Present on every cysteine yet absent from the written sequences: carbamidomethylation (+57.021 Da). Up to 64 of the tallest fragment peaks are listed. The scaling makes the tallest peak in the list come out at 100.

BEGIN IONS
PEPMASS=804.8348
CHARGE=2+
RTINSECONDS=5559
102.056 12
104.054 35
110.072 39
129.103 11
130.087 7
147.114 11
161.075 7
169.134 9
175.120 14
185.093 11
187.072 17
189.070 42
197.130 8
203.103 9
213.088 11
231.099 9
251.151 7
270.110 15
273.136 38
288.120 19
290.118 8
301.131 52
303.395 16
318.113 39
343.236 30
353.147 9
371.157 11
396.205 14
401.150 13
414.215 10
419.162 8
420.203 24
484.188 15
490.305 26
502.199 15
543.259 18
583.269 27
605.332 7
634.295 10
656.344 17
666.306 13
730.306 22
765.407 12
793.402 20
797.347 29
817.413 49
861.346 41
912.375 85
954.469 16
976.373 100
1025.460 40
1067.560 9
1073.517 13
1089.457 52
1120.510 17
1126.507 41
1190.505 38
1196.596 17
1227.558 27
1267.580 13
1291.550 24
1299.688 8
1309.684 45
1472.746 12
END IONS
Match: MGETTIDMM(+15.99)YGGMR, 0.95
PTMs: oxidation on M9; Order not shown by the fragments: M1-G2, G11-M13
Peaks accounted for: 175.120 (y1) | 420.203 (y4) | 583.269 (y5) | 730.306 (y6) | 861.346 (y7) | 976.373 (y8) | 1089.457 (y9) | 1190.505 (y10) | 1291.550 (y11) | 189.070 (b2) | 318.113 (b3) | 419.162 (b4) | 666.306 (y6-CH4SO) | 797.347 (y7-CH4SO) | 912.375 (y8-CH4SO) | 1025.460 (y9-CH4SO) | 1126.507 (y10-CH4SO) | 1227.558 (y11-CH4SO) | 401.150 (b4-H2O) | 502.199 (b5-H2O) | 161.075 (a2) | 290.118 (a3) | 270.110 (int. GET-H2O) | 288.120 (int. GET) | 102.056 (imm E) | 104.054 (imm M)
Probably mixed in: HYIELHPDDFPVK [z=2] - 147.114 (y1) | 301.131 (b2) | 343.236 (y3) | 414.215 (b3) | 490.305 (y4) | 543.259 (b4) | 605.332 (y5) | 656.344 (b5) | 793.402 (b6) | 817.413 (y7) | 954.469 (y8) | 1067.560 (y9) | 1120.510 (b9) | 1196.596 (y10) | 1267.580 (b10) | 1309.684 (y11) | 1472.746 (y12)

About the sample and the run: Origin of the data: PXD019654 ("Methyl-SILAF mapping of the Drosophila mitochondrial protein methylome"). The sample comes from Drosophila melanogaster. Protease: trypsin. MS/MS fragmentation: HCD.